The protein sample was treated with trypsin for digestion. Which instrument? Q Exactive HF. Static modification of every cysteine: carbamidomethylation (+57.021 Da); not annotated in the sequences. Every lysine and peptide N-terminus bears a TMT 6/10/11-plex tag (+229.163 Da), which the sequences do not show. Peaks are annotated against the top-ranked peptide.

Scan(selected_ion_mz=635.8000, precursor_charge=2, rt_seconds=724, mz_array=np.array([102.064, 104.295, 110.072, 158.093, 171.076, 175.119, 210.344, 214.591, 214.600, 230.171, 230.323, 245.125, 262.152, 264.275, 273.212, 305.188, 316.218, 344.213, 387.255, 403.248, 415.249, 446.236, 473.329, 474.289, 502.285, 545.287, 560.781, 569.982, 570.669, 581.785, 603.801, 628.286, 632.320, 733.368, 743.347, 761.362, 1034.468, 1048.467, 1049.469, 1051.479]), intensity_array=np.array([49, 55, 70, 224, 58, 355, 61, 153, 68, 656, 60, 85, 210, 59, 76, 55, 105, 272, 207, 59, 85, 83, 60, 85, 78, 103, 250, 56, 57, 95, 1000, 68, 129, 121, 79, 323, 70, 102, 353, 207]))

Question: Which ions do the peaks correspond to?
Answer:
  175.119 y1
  262.152 y2
  344.213 b1
  545.287 b3
  632.320 b4
  761.362 b5
  158.093 y1-NH3
  245.125 y2-NH3
  446.236 y4-CH4SO
  743.347 b5-H2O
  316.218 a1
  403.248 a2
  733.368 a5
  603.801 prec-CH4SO²⁺
  230.171 tag ion

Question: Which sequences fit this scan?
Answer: NSNSEM[Oxidation]TSR
Chance of being right: 99%
Close rivals: n/a

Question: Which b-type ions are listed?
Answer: b1, b3, b4 and b5.

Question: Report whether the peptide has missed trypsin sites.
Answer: Missed cleavages: none.